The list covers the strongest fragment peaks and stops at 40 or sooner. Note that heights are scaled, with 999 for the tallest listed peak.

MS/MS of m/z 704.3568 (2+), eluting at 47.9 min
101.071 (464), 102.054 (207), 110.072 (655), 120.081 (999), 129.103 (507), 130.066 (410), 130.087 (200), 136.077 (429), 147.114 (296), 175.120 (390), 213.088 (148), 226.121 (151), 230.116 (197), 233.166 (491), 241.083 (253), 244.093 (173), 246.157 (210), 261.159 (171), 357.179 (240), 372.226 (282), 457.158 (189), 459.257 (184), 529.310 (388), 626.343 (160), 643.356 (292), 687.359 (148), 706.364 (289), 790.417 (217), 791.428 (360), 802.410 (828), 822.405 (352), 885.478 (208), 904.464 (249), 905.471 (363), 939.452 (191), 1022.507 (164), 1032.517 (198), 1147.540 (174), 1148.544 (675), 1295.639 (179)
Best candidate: IFDQNFNPSGIR
Probability: 99%
PTMs: none
Molecular formula: C63H94N18O19
Theoretical neutral mass: 1406.6943 Da
Precursor mass error: +3.4 ppm
Explained intensity: 32%
Source protein: Small ribosomal subunit protein mS33 (RSM27, P53305)
Residues whose order the peaks leave open: I1-F2, P8-I11
Ion assignments: 175.120 -> y1, 529.310 -> y5, 643.356 -> y6, 790.417 -> y7, 904.464 -> y8, 1032.517 -> y9, 1147.540 -> y10, 261.159 -> b2, 233.166 -> a2, 101.071 -> immonium Q, 120.081 -> immonium F

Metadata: Taxonomy: Saccharomyces cerevisiae. Digestion enzyme: trypsin. MS2 fragmentation method: HCD.